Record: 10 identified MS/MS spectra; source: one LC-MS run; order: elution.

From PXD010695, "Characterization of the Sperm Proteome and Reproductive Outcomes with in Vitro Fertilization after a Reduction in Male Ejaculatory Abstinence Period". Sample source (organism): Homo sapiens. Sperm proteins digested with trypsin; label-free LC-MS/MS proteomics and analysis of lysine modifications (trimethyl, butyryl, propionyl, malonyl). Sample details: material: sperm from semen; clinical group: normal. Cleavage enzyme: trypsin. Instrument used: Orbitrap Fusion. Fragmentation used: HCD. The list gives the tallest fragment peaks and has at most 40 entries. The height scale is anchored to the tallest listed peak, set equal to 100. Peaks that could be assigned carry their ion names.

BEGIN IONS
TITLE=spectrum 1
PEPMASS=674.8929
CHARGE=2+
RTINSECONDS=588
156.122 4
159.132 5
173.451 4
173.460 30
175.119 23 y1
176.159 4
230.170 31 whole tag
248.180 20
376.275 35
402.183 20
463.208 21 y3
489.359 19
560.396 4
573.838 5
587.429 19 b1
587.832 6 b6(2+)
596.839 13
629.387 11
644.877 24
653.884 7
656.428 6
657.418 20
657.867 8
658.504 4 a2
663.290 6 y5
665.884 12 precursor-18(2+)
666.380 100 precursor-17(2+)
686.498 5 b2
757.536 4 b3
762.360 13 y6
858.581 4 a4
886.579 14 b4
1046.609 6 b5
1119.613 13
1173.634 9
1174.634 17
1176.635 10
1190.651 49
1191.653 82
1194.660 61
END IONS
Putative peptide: (+229.16)-K(+229.16)VAEC(+57.02)QR, probability 99%
Share of listed intensity explained: 36%

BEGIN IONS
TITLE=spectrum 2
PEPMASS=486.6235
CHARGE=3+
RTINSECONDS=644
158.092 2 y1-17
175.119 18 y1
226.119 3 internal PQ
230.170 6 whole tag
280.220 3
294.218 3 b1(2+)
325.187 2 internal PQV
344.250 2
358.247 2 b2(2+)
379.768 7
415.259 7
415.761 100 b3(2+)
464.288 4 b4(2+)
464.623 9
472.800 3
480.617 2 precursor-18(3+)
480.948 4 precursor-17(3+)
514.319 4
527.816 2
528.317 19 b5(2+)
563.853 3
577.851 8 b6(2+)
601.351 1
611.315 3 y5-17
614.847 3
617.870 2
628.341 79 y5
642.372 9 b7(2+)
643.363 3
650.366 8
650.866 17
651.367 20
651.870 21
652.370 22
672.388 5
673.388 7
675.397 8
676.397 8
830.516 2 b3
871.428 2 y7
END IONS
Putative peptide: (+229.16)-K(+229.16)QDPQVER, probability 99%
Share of listed intensity explained: 62%

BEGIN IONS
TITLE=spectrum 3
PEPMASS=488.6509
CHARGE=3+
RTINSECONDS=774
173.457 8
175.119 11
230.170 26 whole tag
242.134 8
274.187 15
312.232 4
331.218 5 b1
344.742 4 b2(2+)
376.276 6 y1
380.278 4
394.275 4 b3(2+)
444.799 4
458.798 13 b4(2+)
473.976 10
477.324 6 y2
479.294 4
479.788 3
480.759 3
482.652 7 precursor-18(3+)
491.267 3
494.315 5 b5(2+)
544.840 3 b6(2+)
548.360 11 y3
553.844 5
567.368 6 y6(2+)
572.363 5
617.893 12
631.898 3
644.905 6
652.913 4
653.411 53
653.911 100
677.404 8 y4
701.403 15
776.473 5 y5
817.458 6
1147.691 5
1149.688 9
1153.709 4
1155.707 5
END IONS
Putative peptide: (+229.16)-TK(+229.16)VEATK(+229.16), probability 99%
Share of listed intensity explained: 26%

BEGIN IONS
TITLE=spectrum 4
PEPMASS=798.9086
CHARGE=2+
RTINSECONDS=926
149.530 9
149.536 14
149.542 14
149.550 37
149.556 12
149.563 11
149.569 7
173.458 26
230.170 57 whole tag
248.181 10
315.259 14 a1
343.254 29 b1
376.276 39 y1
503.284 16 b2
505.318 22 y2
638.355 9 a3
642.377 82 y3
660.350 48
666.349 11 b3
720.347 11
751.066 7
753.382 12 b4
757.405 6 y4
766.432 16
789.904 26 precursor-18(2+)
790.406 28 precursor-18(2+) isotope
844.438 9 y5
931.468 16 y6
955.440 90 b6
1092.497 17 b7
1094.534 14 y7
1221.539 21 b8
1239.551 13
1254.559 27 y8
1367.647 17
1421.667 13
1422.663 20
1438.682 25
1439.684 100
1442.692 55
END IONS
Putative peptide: (+229.16)-LC(+57.02)YSSDHEK(+229.16), probability 99%
Share of listed intensity explained: 54%

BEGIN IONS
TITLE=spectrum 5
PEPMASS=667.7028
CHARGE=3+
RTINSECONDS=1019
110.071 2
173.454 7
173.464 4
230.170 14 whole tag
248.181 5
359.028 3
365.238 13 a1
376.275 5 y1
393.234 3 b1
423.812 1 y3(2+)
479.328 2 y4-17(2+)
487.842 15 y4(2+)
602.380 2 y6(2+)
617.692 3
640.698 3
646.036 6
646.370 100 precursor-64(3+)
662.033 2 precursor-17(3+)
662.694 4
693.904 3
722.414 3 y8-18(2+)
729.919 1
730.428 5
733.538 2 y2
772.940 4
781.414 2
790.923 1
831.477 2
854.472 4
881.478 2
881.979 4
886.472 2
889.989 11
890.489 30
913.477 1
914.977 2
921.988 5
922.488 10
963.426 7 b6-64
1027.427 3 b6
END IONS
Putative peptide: (+229.16)-YM(+15.99)EENDQLK(+229.16)K(+229.16), probability 99%
Share of listed intensity explained: 58%

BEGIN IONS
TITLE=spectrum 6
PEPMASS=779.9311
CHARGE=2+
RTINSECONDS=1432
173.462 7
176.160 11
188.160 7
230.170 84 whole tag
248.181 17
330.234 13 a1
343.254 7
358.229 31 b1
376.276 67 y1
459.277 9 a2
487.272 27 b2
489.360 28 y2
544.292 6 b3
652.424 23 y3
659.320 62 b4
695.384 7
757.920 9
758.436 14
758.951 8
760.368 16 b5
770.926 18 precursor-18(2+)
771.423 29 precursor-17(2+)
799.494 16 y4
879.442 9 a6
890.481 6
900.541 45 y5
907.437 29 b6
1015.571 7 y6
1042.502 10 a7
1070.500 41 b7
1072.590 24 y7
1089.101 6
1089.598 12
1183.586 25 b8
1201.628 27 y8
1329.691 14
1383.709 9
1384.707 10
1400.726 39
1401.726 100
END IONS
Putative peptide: (+229.16)-QEGDTFYIK(+229.16), probability 99%
Share of listed intensity explained: 70%

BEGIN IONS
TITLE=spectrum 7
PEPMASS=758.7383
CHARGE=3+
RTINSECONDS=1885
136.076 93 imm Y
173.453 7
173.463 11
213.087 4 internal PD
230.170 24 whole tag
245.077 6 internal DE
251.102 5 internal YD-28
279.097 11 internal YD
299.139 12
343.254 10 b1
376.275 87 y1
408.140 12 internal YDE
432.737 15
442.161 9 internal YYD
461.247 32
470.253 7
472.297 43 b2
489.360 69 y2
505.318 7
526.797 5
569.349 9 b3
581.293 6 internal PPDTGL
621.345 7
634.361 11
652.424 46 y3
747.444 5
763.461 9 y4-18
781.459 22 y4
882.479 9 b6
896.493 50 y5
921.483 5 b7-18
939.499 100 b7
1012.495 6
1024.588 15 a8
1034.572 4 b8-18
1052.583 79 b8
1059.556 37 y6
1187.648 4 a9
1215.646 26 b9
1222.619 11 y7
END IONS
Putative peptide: (+229.16)-IEPPDTGLYYDEYLK(+229.16), probability 99%
Share of listed intensity explained: 87%

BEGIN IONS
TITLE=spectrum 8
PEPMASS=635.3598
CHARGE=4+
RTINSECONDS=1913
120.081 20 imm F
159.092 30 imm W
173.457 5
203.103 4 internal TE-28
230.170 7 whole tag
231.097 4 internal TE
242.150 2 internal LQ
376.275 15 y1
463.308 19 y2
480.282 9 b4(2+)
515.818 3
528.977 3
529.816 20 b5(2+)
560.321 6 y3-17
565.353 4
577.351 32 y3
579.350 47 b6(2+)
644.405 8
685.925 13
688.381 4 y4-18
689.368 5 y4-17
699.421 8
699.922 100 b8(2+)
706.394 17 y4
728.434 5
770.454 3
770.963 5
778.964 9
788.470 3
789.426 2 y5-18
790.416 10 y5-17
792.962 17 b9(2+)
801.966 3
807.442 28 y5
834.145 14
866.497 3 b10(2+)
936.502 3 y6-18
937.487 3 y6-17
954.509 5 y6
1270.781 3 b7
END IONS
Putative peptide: (+229.16)-ENK(+229.16)EVVLQWFTENSK(+229.16), probability 99%
Share of listed intensity explained: 83%

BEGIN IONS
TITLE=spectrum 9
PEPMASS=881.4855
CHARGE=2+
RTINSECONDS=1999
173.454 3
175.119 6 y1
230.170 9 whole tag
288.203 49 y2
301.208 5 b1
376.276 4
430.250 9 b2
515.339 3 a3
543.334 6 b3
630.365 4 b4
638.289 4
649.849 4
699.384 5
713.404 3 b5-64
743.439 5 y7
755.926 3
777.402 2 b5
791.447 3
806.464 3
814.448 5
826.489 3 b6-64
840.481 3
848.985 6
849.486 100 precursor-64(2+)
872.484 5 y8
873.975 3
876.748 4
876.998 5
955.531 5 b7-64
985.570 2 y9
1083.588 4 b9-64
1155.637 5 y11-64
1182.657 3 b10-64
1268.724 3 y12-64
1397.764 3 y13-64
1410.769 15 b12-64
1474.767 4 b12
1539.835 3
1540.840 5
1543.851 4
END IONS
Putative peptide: (+229.16)-AEISM(+15.99)LEGAVLDIR, probability 99%
Share of listed intensity explained: 80%

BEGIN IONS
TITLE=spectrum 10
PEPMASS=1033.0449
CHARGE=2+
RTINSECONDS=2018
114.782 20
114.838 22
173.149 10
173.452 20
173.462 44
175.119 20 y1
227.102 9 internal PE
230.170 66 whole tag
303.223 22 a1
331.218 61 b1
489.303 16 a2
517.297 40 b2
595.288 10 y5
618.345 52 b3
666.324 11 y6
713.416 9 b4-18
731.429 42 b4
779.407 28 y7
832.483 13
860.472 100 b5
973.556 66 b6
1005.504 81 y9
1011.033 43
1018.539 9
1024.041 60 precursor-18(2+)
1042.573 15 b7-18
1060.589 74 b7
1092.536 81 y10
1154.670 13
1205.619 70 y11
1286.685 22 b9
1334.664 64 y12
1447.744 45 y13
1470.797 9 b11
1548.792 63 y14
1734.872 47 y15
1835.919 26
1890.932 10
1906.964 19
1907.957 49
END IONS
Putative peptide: (+229.16)-TWTLELSPELASMTTR, probability 99%
Share of listed intensity explained: 80%